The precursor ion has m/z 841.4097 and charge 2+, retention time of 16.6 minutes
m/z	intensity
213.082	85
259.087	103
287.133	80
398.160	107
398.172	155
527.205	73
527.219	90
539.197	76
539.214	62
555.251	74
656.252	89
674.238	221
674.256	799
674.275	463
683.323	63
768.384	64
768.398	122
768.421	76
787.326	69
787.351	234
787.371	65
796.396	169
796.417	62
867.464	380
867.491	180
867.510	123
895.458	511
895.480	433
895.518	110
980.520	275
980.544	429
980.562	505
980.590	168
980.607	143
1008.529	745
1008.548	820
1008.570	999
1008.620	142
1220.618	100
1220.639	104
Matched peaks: y6 (674.256), y7 +I (787.351), b5 (555.251), b6 +Q (683.323), b7 +L (796.396), b8 +V (895.458), b9 +I (1008.548), b11 +PD (1220.618), y2-H2O (259.087), y6-H2O (656.252), a7 (768.398), a8 (867.464), a9 (980.544), internal PDGQ (398.172), internal PDGQE (527.205)
Plausible peptides:
#1 GPERDQLVIPDGQEE (confidence 90%)
Modifications: none | Error: +5.6 ppm | Backbone bonds with an ion: 6 of 14 | From protein: Golgi membrane protein 1 (GOLM1, Q8NBJ4) | Location: 317-331 | Observed mass: 1680.805 Da | Order taken from the database: G1-D5, P10-D11, G12-E15

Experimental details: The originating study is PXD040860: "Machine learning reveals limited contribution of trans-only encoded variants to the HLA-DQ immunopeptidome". In terms of species, the sample is from Homo sapiens. HLA-DQ affinity purification with SPVL3 antibody from cell pellets, acid elution, offline C18 RP-HPLC fractionation at pH 2 (2-min fractions), with iRT peptides added; nanoLC C18 gradient, TripleTOF 5600, positive mode IDA with CID. Sample details: run type: fraction series; strain: IHW09031; material: HLA-homozygous B lymphoblastoid cells; medium: RPMI with 15% fetal bovine serum and sodium pyruvate; extract: HLA-DQ-bound peptides (SPVL3 antibody affinity eluate); fraction: RP-HPLC fraction 19. No digest: the peptides were measured without adding a protease. Analysis was carried out on TripleTOF 5600.